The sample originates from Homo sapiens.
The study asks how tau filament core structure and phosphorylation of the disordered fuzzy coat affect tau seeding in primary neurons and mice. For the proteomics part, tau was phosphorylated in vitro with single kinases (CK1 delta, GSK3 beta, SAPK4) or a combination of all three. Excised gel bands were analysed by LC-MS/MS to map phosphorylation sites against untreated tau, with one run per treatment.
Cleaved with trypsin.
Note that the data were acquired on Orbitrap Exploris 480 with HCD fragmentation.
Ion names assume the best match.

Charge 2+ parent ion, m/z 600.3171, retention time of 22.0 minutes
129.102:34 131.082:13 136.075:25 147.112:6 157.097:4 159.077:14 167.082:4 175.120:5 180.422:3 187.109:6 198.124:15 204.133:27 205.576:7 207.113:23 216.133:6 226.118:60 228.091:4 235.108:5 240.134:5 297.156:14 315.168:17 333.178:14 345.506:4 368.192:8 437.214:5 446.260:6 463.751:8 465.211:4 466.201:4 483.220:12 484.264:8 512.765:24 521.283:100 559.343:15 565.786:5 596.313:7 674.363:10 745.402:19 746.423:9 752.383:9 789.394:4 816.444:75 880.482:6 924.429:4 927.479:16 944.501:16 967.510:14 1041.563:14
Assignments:
y1-H2O 129.102
a2 131.082
y1 147.112
b2 159.077
internal-PQ-CO 198.124
internal-PQ 226.118
internal-PQA 297.156
y2-H2O 315.168
y2 333.178
internal-PQAA 368.192
b5-H2O 437.214
y3 446.260
y8-H2O^2 463.751
internal-PQAAD 483.220
y9-NH3^2 512.765
y9^2 521.283
y4 559.343
y5 674.363
y6 745.402
y7 816.444
y8-NH3 927.479
y8 944.501
y9 1041.563
Best candidate: ASPQAADLLE(cam)K (toss-up, 60%); or ASPQAADLLEK(cam) (long shot, 15%); or another sequence or form (long shot, 25%)
The fragments leave the site open.